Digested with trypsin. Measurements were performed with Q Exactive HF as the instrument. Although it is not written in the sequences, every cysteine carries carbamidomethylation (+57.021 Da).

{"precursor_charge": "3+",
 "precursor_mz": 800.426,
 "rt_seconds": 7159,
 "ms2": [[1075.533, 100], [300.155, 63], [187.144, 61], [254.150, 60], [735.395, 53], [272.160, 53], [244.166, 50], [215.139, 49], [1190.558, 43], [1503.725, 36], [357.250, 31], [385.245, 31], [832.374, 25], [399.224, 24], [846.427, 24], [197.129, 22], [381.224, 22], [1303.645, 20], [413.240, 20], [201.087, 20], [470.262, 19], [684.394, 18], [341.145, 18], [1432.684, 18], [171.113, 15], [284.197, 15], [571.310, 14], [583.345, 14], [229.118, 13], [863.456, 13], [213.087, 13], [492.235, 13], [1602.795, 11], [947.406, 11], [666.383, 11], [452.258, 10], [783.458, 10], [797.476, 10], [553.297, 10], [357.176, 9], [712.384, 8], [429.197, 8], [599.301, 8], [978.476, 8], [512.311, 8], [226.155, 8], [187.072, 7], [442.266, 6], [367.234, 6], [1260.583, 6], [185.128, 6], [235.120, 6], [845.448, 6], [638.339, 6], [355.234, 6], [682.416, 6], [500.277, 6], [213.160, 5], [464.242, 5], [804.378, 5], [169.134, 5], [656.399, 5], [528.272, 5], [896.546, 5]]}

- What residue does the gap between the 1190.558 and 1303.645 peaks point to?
  The spacing comes out at 113.087. That corresponds to leucine or isoleucine (L/I), residue mass 113.084.

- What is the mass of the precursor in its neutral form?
  2398.256 Da, where the mass equals 3 times (m/z − 1.00728).

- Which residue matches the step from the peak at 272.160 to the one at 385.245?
  The spacing of 113.085 matches leucine or isoleucine (L/I), whose residue mass is 113.084.

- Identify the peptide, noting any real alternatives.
  1. ITGILDALVAEIDPDQPWAHPK [0.99]

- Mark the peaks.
  244.166 y2, 381.224 y3, 452.258 y4, 638.339 y5, 735.395 y6, 863.456 y7, 978.476 y8, 1075.533 y9, 1190.558 y10, 1303.645 y11, 1432.684 y12, 1503.725 y13, 1602.795 y14, 215.139 b2, 272.160 b3, 385.245 b4, 684.394 b7, 797.476 b8, 896.546 b9, 226.155 y2-H2O, 846.427 y7-NH3, 197.129 b2-H2O, 254.150 b3-H2O, 367.234 b4-H2O, 666.383 b7-H2O, 187.144 a2, 357.250 a4, 656.399 a7, 171.113 GI internal, 185.128 AL internal, 187.072 DA internal, 201.087 AE internal, 213.087 DP internal, 213.160 LV internal, 229.118 LD internal, 235.120 HP internal, 284.197 GIL internal, 300.155 LDA internal, 341.145 PDQ internal, 355.234 ALVA internal, 399.224 GILD internal, 413.240 ILDA internal, 429.197 AEID internal, 492.235 PWAH internal